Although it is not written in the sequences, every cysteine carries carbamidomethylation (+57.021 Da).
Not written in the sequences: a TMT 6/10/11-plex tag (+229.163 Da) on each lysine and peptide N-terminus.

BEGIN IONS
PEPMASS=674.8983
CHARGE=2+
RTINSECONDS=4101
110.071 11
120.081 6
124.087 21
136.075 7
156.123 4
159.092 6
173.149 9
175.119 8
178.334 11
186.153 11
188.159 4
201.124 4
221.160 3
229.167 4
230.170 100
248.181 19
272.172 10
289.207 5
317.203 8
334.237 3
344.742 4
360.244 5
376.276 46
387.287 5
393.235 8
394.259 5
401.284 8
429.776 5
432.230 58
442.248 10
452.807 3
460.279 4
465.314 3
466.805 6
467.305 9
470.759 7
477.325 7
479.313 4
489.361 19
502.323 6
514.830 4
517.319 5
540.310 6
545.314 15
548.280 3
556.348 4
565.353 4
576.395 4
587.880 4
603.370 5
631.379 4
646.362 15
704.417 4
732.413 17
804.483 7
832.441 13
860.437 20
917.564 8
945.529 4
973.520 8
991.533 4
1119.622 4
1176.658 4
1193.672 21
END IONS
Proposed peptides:
- SDLEWLK | 98%
Elemental formula: C57[13C]8H103N11[15N]2O17
Theoretical neutral mass: 1347.7804 Da
Mass error: +1.2 ppm
Protein: Nebulin (NEB, P20929)
What each peak is: immonium W at 159.092, cleaved tag at 230.170, a1 at 289.207, b1 at 317.203, y1 at 376.276, b2 at 432.230, y2 at 489.361, a3 at 517.319, b3 at 545.314, y4 at 804.483, a5 at 832.441, b5 at 860.437, y5 at 917.564, a6 at 945.529, b6 at 973.520

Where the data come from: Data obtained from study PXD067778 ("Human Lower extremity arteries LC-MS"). The sample was prepared from Homo sapiens. The sample: material: lower extremity artery. Proteins were subjected to digestion with trypsin. Note that the data were acquired on TripleTOF 5600 with HCD fragmentation.